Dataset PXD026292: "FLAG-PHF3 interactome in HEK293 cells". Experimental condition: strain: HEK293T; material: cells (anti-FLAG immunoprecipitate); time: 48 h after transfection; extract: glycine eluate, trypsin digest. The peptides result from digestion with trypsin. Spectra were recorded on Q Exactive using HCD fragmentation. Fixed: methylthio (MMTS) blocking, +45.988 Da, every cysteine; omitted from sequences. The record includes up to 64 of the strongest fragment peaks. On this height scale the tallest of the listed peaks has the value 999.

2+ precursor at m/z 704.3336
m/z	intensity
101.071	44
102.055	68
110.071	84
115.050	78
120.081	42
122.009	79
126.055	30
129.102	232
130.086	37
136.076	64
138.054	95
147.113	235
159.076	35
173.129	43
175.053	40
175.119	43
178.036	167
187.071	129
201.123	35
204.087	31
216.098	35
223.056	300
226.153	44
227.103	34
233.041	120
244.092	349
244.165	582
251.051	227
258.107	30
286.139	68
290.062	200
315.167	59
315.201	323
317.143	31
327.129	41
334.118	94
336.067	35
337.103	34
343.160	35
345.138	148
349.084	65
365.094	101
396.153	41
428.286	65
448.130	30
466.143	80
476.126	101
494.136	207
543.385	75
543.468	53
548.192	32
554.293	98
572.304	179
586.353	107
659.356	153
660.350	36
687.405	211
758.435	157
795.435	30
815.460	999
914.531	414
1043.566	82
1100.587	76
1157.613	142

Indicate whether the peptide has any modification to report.
No, nothing to report.

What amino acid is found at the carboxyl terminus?
That is lysine (K).

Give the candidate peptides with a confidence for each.
  CTGGEVGATSALAPK (prob. 0.99)

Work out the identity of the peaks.
147.113 [y1], 244.165 [y2], 315.201 [y3], 428.286 [y4], 586.353 [y6], 687.405 [y7], 758.435 [y8], 815.460 [y9], 914.531 [y10], 1043.566 [y11], 1100.587 [y12], 1157.613 [y13], 251.051 [b2], 365.094 [b4], 494.136 [b5], 129.102 [y1-H2O], 130.086 [y1-NH3], 226.153 [y2-H2O], 233.041 [b2-H2O], 290.062 [b3-H2O], 476.126 [b5-H2O], 122.009 [a1], 223.056 [a2], 466.143 [a5], 115.050 [internal-GG], 159.076 [internal-TG], 187.071 [internal-GE], 216.098 [internal-TGG], 244.092 [internal-GGE], 286.139 [internal-GEV], 317.143 [internal-GATS], 343.160 [internal-GGEV], 345.138 [internal-TGGE], 102.055 [imm(E)]

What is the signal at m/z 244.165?
That's y2 at m/z 244.165, in other words the last 2 residues (PK), charge 1+.

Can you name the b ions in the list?
b2, b4 and b5.

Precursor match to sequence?
The theoretical value, m/z 704.3340, yields a relative error of -0.5 ppm.

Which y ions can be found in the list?
y1, y2, y3, y4, y6, y7, y8, y9, y10, y11, y12 and y13.